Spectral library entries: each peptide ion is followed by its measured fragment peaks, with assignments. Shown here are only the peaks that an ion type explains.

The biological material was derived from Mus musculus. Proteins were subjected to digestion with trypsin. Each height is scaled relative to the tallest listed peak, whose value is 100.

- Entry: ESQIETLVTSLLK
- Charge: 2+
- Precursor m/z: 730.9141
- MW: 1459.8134
|mass|intensity [%]|label|
|:-:|:-:|:-:|
|101.071|71|immonium Q|
|102.055|32|a1|
|129.102|56|y1-18|
|130.086|13|y1-17|
|147.113|27|y1|
|199.071|15|b2-18|
|217.082|12|b2|
|260.196|19|y2|
|327.129|81|b3-18|
|345.140|35|b3|
|440.211|14|b4-18|
|460.312|19|y4|
|561.360|39|y5|
|613.872|10|y11-18^2+|
|660.431|39|y6|
|670.308|10|b6-18|
|773.517|23|y7|
|874.571|56|y8|
|985.597|18|y9-18|
|1003.603|100|y9|
|1116.690|51|y10|
END
Assignment confidence: 0.99

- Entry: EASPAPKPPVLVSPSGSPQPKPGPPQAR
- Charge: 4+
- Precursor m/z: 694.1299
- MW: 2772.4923
|mass|intensity [%]|label|
|:-:|:-:|:-:|
|157.097|8|internal SP-28|
|169.097|5|internal PA|
|173.092|9|a2|
|175.119|9|y1|
|183.076|6|b2-18|
|185.092|10|internal SP|
|187.108|4|internal VS|
|201.087|11|b2|
|226.118|7|internal PQ|
|226.155|42|internal PK|
|270.108|9|b3-18|
|288.118|6|b3|
|329.146|7|internal SPSG|
|367.160|5|b4-18|
|474.273|6|y9^2+|
|500.935|22|y15^3+|
|529.945|7|y16^3+|
|544.312|5|b11^2+|
|554.258|8|internal PSGSPQ|
|586.830|20|y11^2+|
|630.343|5|y12^2+|
|632.414|11|internal PKPPVL|
|658.858|15|y13^2+|
|698.390|15|y21^3+|
|702.372|25|y14^2+|
|722.393|48|y7|
|741.894|6|y15-18^2+|
|742.392|7|y15-17^2+|
|750.898|100|y15^2+|
|785.415|5|y16-18^2+|
|785.906|6|y16-17^2+|
|794.414|56|y16^2+|
|829.474|4|y25^3+|
|843.947|13|y17^2+|
|947.541|27|y9|
|956.515|11|b10-18|
|974.528|13|b10|
|1047.078|11|y21^2+|
|1069.604|11|b11-18|
|1087.614|12|b11|
|1172.656|9|y11|
END
Assignment confidence: 0.99